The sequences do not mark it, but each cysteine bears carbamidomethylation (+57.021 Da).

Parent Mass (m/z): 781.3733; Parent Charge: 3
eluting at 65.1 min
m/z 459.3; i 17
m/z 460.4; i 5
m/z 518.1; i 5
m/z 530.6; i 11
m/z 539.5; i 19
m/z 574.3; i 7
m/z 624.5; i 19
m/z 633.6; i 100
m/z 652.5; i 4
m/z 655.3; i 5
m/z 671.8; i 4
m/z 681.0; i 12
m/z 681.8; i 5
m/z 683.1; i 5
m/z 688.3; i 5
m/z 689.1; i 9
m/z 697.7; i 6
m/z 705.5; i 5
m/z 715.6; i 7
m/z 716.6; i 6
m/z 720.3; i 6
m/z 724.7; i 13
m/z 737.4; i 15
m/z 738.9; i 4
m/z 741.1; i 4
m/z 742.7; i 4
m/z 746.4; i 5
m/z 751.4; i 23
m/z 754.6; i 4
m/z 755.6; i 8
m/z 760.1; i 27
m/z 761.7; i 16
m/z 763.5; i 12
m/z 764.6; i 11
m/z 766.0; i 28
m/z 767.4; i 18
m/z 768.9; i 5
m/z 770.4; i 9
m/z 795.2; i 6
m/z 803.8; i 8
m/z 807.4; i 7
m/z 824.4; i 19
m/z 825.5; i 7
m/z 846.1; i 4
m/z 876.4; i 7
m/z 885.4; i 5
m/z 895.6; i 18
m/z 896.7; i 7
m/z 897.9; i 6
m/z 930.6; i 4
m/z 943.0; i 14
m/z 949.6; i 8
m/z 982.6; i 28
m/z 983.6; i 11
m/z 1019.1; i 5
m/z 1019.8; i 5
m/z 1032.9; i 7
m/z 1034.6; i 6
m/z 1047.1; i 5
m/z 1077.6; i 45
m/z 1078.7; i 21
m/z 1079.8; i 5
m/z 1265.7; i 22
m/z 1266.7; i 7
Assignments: 459.3 is y5 | 574.3 is y6 +D | 737.4 is y7 +Y | 824.4 is y8 +S | 895.6 is y9 +A | 1265.7 is y12 +PWS | 633.6 is y12^2 | 846.1 is y16^2 | 652.5 is b5 | 949.6 is b8 +PSL | 1077.6 is b9 +Q | 539.5 is b9^2 | 681.0 is b11^2 +PW | 724.7 is b12^2 +S | 760.1 is b13^2 +A | 803.8 is b14^2 +S | 1019.8 is b18^2 | 807.4 is y8-NH3 | 624.5 is y12-H2O^2 or a5 | 460.4 is y5+i | 825.5 is y8+i | 896.7 is y9+i | 1078.7 is b9+i | 1266.7 is y12+i
Putative IDs:
- DIK[Carbamyl]HDPSLQPWSASYDPGSAK (55%)
- [Carbamyl]-DIKHDPSLQPWSASYDPGSAK (25%)

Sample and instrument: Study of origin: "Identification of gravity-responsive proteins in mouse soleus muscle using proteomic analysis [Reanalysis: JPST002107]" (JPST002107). The sample originates from Mus musculus. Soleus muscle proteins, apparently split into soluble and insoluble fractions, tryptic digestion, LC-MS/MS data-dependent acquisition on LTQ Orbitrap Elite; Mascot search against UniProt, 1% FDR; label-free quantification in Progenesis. Sample details: strain: C57BL/6J; material: soleus muscle; treatment: hypergravity. The digesting enzyme was trypsin. Measured on LTQ Orbitrap Elite. MS2 resolution: low (0.5 m/z tolerance).